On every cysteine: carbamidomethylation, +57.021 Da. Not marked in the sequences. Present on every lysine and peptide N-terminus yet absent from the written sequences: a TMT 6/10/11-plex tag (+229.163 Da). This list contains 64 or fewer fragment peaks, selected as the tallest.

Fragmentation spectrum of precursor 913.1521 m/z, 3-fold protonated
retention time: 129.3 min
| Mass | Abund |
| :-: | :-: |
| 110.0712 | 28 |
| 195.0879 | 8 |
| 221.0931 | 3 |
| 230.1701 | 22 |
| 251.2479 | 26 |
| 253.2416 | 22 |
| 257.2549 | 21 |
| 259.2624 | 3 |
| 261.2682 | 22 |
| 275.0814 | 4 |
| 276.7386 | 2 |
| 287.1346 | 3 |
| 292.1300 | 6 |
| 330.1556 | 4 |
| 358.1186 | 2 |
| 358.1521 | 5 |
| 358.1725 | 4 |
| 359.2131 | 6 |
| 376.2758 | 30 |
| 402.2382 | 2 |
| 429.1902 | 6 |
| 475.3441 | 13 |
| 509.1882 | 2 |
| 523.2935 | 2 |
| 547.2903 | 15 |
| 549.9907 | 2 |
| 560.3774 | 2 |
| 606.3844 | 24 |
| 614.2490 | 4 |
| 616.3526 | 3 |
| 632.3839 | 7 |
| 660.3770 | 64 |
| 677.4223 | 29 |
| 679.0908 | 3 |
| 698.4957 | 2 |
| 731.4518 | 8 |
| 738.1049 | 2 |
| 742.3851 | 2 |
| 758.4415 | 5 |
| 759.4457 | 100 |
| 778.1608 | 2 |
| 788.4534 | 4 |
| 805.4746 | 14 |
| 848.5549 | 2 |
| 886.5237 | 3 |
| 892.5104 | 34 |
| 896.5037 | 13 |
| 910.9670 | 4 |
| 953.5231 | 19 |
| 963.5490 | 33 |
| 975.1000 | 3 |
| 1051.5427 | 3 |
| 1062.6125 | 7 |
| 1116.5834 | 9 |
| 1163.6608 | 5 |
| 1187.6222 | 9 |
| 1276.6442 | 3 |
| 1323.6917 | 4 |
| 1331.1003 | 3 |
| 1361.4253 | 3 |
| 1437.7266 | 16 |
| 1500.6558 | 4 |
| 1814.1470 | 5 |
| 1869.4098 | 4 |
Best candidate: ESTLVHGYALNCTVASQAMVK (very high, 99%)
Error: +0.0 ppm
Share of listed intensity explained: 76%
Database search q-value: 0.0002
Protein match: T-complex protein 1 subunit alpha (MGAL_10B085441, A0A8B6DIG2)
Location: 218-238
Protein's organism: Mytilus galloprovincialis
Observed mass: 2736.434 Da
Residues the ladder does not order: S2-T3
Matched peaks:
m/z 759.4457: b5
m/z 660.3770: b4
m/z 892.5104: y6
m/z 963.5490: y7
m/z 376.2758: y1
m/z 677.4223: y4
m/z 110.0712: Imm-H
m/z 606.3844: y3
m/z 230.1701: whole tag
m/z 953.5231: b7
m/z 1437.7266: y11
m/z 547.2903: b3
m/z 805.4746: y5
m/z 896.5037: b6
m/z 475.3441: y2
m/z 1187.6222: b9
m/z 1116.5834: b8
m/z 195.0879: int. HG
m/z 731.4518: a5
m/z 1062.6125: y8
m/z 632.3839: a4
m/z 429.1902: int. HGYA
m/z 359.2131: b1
m/z 292.1300: int. GYA
m/z 358.1521: int. HGY
m/z 1163.6608: y9
m/z 1323.6917: y10
m/z 788.4534: y5-17
m/z 358.1725: int. ASQA
m/z 275.0814: int. NC
m/z 221.0931: int. GY
m/z 287.1346: int. ASQ
m/z 523.2935: y8-17(2+)

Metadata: Sample species: Mytilus galloprovincialis. Enzyme used for proteolysis: trypsin. MS used: LTQ Orbitrap Elite.